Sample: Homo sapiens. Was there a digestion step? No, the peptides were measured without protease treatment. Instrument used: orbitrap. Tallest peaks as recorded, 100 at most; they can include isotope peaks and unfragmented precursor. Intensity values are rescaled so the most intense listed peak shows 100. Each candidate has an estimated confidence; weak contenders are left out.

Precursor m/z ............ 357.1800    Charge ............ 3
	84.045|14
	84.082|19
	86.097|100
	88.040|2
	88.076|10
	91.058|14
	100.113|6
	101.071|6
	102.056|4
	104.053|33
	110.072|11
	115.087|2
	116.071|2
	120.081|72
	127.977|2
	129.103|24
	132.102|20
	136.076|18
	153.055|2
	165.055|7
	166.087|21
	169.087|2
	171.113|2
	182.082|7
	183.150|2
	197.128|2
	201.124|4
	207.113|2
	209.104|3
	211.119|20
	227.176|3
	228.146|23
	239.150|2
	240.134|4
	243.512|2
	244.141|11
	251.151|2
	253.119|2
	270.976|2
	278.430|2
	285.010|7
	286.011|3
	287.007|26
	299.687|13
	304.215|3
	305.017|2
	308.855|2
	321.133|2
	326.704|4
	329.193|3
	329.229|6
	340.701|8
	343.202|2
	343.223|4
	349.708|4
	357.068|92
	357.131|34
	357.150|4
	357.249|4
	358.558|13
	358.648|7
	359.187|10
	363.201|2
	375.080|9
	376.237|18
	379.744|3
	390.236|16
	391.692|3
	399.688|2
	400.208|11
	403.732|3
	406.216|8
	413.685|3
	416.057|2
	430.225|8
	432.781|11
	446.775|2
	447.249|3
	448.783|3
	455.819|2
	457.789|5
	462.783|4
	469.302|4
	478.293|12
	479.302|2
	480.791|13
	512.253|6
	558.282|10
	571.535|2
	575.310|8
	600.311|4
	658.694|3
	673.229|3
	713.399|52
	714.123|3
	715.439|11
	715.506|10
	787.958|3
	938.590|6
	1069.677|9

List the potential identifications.
ARMAQKMSF
Certainty: confident
Alternative assignments: none found

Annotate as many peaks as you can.
120.08 → immonium F
104.05 → immonium M
228.15 → b2
166.09 → y1
211.12 → b2-NH3
84.08 → immonium K-NH3
84.05 → immonium Q-NH3
400.21 → b7-H2O^2
558.28 → b5
359.19 → b3
430.23 → b4
101.07 → immonium Q
512.25 → y4
253.12 → y2